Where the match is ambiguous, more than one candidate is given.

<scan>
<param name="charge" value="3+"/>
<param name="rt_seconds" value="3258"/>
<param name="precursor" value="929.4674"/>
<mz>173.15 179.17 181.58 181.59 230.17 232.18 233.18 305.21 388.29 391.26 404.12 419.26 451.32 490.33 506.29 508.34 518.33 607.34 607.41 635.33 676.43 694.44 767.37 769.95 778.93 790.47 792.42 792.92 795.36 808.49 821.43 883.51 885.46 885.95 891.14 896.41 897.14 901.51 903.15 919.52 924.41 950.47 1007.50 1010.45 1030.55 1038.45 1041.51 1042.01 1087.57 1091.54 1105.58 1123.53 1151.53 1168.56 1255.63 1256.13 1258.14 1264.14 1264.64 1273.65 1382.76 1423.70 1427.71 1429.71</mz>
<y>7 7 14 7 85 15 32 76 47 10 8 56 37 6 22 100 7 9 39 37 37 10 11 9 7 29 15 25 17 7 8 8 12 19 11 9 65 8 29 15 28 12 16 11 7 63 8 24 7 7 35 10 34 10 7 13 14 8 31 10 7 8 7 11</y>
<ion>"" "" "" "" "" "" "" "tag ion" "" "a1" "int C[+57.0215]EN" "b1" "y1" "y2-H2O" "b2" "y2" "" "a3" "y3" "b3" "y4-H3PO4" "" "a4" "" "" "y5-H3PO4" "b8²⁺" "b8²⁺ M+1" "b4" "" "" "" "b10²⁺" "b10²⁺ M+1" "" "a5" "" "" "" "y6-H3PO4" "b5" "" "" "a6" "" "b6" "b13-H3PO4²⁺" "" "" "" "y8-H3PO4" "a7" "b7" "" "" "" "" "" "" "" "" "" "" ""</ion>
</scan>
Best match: [+304.2071]-NSEC[+57.0215]ENIK[+304.2071]GEENS[+79.9663]VGK[+304.2071] (prob. 99%)
Modifications: a TMTpro tag on the N-terminus, carbamidomethylation on C4, a TMTpro tag on K8, phosphorylation on S13 and a TMTpro tag on K16
Calculated monoisotopic mass: 2785.3775 Da
Mass error: +1.0 ppm
Intensity explained: 57%
Bond coverage: 12 of 15
From protein: Eukaryotic translation initiation factor 2A (PF3D7_1438000, Q8IL87)
Protein positions: 207-222
Protein's organism: Plasmodium falciparum
Neutral mass: 2785.380 Da
Order taken from the database: G9-E10, E11-S13

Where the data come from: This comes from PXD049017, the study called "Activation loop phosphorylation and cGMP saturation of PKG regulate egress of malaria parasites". Taxon: Plasmodium falciparum 3D7. Sample conditions: strain: 3D7; material: schizonts; treatment: compound 2 for 2 h then washout for 15 min; extract: phosphopeptides (SMOAC TiO2 and Fe-NTA), high pH reversed-phase fraction; tmt mix: PKG-GFP control, pkg T695A and pkg T695E lines (rapamycin treated), 3 biological x 2 technical replicates; fraction: 4. The digest was prepared with trypsin. How were the spectra acquired? On Orbitrap Eclipse, using HCD.